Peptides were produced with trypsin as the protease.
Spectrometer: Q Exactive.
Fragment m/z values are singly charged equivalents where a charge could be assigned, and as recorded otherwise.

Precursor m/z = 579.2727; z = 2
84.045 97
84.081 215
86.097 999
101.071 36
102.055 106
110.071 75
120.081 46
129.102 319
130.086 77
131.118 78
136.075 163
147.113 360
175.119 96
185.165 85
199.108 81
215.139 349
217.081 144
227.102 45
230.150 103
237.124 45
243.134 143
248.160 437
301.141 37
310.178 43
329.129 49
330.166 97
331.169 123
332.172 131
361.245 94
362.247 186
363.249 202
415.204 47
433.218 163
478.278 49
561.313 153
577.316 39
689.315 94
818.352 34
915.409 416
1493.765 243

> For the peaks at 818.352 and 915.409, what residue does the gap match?
They sit 97.057 apart, and that matches proline (P) (residue mass 97.053).

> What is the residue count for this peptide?
A total of 9 residues.

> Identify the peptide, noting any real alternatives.
LEPESEYYK (secure, 99%)

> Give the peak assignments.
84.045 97 imm. E-18
84.081 215 imm. K-17
86.097 999 imm. L/I
101.071 36 ?
102.055 106 imm. E
110.071 75 ?
120.081 46 ?
129.102 319 y1-18
130.086 77 y1-17
131.118 78 ?
136.075 163 imm. Y
147.113 360 y1
175.119 96 ?
185.165 85 ?
199.108 81 int(EP-28)
215.139 349 a2
217.081 144 int(ES)
227.102 45 int(EP)
230.150 103 ?
237.124 45 ?
243.134 143 b2
248.160 437 ?
301.141 37 ?
310.178 43 y2
329.129 49 ?
330.166 97 ?
331.169 123 ?
332.172 131 ?
361.245 94 ?
362.247 186 ?
363.249 202 ?
415.204 47 ?
433.218 163 ?
478.278 49 ?
561.313 153 ?
577.316 39 ?
689.315 94 y5
818.352 34 y6
915.409 416 y7
1493.765 243 ?

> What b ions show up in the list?
b2.

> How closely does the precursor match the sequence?
The mass error is +1.7 ppm, as the calculated m/z is 579.2717.

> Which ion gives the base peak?
The m/z 86.097 peak is imm. L/I, meaning the immonium ion of leucine or isoleucine.